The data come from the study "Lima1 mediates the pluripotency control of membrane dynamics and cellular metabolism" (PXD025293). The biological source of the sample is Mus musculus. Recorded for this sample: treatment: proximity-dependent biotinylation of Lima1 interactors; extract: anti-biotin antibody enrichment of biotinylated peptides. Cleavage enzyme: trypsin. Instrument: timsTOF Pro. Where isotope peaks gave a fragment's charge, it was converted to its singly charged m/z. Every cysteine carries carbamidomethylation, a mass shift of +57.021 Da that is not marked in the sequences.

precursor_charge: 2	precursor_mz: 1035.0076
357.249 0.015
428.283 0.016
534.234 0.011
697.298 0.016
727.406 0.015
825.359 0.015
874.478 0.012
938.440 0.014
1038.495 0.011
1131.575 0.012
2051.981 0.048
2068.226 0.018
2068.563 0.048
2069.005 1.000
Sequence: PYLCYQLEQFNGQAPLK - 90%
Mods: only the fixed ones | Elemental formula: C95H141N23O27S | Monoisotopic mass: 2068.0088 Da | Precursor mass error: -3.9 ppm | Bonds covered: 8 of 16 | Organism: Mus musculus | Neutral mass: 2068.001 Da
What each peak is: 357.25 -> y3+ | 428.28 -> y4+ | 727.41 -> y7+ | 874.48 -> y8+ | 1131.58 -> y10+ | 534.23 -> b4+ | 697.30 -> b5+ | 825.36 -> b6+ | 938.44 -> b7+ | 2069.01 -> precursor+